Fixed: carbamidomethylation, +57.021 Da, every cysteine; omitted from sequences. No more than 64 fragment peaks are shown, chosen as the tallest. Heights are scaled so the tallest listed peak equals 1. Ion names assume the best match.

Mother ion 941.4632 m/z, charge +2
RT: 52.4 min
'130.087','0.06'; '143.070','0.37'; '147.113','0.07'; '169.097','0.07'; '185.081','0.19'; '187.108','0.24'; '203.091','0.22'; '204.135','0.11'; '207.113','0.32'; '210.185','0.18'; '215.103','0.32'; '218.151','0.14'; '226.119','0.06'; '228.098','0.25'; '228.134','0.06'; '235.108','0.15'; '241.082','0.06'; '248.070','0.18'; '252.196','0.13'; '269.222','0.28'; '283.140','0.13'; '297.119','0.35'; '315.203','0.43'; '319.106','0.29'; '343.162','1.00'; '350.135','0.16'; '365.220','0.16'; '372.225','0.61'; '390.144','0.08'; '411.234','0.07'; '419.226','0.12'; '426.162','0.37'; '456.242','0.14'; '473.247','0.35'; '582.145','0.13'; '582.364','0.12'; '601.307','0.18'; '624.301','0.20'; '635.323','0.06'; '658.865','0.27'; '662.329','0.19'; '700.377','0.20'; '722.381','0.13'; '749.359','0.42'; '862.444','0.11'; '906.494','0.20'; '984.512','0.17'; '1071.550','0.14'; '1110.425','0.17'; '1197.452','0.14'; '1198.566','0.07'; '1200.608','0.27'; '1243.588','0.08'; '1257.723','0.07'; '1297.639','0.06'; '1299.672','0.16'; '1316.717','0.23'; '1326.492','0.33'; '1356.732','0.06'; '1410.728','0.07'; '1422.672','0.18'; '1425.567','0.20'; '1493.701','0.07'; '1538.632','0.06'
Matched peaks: 147.113 is y1+ +K; 218.151 is y2+ +A; 365.220 is y3+ +F; 722.381 is y6+ +VEE; 906.494 is y8+ +AI; 1316.717 is y12+; 658.865 is y12++; 235.108 is b2+ +SF; 350.135 is b3+ +D; 130.087 is y1-NH3+; 207.113 is a2+
Putative IDs: {"SFDTDPANKAIVEEFAK": 0.99}
Modifications: none; Molecular formula: C84H128N20O29; Calculated mass: 1880.9156 Da; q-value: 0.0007; Order not fixed by the main ion series: S1-F2, T4-D5, P6-K9, A10-I11, V12-E14

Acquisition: enzyme=trypsin. MS instrument: Q Exactive HF | fragmentation: HCD.